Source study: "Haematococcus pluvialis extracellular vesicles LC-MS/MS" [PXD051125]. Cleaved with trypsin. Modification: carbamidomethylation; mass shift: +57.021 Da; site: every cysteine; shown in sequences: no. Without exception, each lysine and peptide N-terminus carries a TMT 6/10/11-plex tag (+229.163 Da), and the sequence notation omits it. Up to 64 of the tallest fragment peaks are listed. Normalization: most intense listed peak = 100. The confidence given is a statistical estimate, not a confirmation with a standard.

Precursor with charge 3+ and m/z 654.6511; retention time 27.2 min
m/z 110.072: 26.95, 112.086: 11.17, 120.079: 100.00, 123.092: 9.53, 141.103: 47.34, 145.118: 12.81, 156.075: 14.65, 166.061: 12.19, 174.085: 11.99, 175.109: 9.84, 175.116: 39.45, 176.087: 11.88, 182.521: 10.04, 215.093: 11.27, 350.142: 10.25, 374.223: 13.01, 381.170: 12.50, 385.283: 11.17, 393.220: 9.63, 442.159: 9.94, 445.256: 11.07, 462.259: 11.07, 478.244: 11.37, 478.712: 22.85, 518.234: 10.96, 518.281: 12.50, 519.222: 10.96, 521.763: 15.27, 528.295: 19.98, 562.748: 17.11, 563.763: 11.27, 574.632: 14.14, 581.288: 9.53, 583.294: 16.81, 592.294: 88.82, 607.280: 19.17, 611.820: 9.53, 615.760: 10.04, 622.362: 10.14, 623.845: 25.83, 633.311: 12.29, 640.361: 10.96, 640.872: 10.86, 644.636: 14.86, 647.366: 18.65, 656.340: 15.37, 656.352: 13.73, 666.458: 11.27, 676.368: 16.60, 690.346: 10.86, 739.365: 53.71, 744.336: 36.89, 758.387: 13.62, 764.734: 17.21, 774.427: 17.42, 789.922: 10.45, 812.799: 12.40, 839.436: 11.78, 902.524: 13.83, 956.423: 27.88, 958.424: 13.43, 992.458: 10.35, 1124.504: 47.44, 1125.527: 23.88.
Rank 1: SAGM(ox)FVPAPDHPDYGR
Posterior probability: 99%
PTMs: oxidation on M4
Theoretical neutral mass: 1960.9304 Da
Bonds covered: 8 of 15
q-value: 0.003
Source protein: Putative Co-chaperone protein hscB like protein (HaLaN_13109, A0A699ZBL7)
Residues: 390-405
Specificity: one end was not made by the enzyme
Order not shown by the fragments: S1-G3, P7-A8, P9-D10, P12-G15
Fragment annotation:
- y1, 175.12
- y5, 607.28
- y6, 744.34
- y8, 956.42
- y8++, 478.71
- y10, 1124.50
- y10++, 562.75
- b3, 445.26
- b4, 592.29
- b5, 739.37
- b4-CH4SO, 528.30
- b6-CH4SO, 774.43
- precursor-CH4SO+++, 633.31
- internal-PDH, 350.14
- internal-PAPDH, 518.23
- Imm-H, 110.07
- Imm-R-NH3, 112.09
- Imm-F, 120.08